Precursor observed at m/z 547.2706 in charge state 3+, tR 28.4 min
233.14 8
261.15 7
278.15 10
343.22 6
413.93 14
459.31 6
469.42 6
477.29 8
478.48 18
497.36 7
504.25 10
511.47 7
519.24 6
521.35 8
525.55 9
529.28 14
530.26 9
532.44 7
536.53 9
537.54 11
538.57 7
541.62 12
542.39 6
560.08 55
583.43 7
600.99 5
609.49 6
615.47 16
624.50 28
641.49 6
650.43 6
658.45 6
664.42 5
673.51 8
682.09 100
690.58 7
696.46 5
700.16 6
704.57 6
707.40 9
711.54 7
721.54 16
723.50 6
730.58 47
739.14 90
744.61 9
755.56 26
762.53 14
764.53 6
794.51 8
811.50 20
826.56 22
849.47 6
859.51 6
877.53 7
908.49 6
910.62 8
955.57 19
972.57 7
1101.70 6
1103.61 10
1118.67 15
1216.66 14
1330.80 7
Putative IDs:
1. YNDEYEAPRELIK	confident, 99%
PTMs: none
Chemical formula: C73H110N18O25
Precursor mass error: +0.6 ppm
Share of listed intensity explained: 53%
Bond coverage: 8 of 12
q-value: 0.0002
Precursor neutral mass: 1638.790 Da
Order not fixed by the main ion series: R9-K13
Fragment ions: 261.15 = b2-NH3 | 278.15 = b2 | 413.93 = y7^2 | 469.42 = y8-H2O^2 | 478.48 = y8^2 | 504.25 = b4-H2O | 541.62 = precursor-H2O^3 | 560.08 = y9^2 | 615.47 = y10-H2O^2 | 624.50 = y10^2 | 641.49 = y5-NH3 | 658.45 = y5 | 682.09 = y11^2 | 739.14 = y12^2 | 755.56 = y6 | 826.56 = y7 | 955.57 = y8 | 1118.67 = y9

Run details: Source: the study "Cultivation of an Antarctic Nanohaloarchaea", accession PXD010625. Conditions of this sample: run type: fraction series; organism: Candidatus Nanohaloarchaeum antarcticus with Halorubrum lacusprofundi (enrichment co-culture); material: cells (whole cell protein extract); extract: SDS-PAGE gel slice, in-gel trypsin digest; fraction: gel slice 95-175 kDa. Proteins were subjected to digestion with trypsin. Instrument used: Orbitrap Fusion Lumos. MS2 resolution: low (0.5 m/z tolerance).